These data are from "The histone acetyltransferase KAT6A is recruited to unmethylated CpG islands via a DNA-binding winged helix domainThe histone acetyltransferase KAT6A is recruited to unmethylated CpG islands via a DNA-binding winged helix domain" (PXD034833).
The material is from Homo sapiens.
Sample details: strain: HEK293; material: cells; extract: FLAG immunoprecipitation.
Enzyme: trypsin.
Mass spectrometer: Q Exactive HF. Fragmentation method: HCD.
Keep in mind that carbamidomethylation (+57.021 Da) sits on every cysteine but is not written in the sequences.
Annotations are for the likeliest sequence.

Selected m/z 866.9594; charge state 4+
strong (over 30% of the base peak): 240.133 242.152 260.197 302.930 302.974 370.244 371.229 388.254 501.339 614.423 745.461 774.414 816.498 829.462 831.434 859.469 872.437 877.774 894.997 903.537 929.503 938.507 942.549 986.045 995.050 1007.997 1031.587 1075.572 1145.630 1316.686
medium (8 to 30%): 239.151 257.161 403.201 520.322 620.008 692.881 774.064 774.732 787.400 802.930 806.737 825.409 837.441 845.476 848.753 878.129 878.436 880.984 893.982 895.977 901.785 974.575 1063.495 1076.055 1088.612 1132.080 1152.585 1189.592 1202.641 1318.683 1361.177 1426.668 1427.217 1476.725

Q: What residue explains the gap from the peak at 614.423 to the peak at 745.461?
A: The gap comes to 131.038. The residue that fits is methionine (M), residue mass 131.040.

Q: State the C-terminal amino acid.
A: L/I, leucine or isoleucine.

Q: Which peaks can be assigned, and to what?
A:
257.16 → int KQ
260.20 → y2
370.24 → y3-H2O
371.23 → y3-NH3
388.25 → y3
403.20 → int SAML
501.34 → y4
520.32 → b5
614.42 → y5
692.88 → b13++
745.46 → y6
774.06 → b22+++
774.41 → b14++
802.93 → b15++
816.50 → y7
829.46 → b8
859.47 → b16++
895.00 → b17++
903.54 → y8
929.50 → b18-H2O++
938.51 → b18++
942.55 → b9
974.58 → y9
986.05 → b19-H2O++
995.05 → b19++
1031.59 → y10
1088.61 → y11
1132.08 → b21++
1145.63 → y12
1189.59 → y24-NH3++
1202.64 → y13
1316.69 → y14
1318.68 → y26++
1476.73 → y15

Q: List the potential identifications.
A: IVGHLTHALKQGEYGLASICNGGGGASAMLIQKL
How sure: 0.99

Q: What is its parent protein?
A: Acetyl-CoA acetyltransferase, mitochondrial (ACAT1, P24752), residues 394 to 427.

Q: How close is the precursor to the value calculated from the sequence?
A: theoretical_mz=866.9590; error=+0.5 ppm.

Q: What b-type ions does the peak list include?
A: b5, b8, b9, b13, b14, b15, b16, b17, b18, b19, b21 and b22.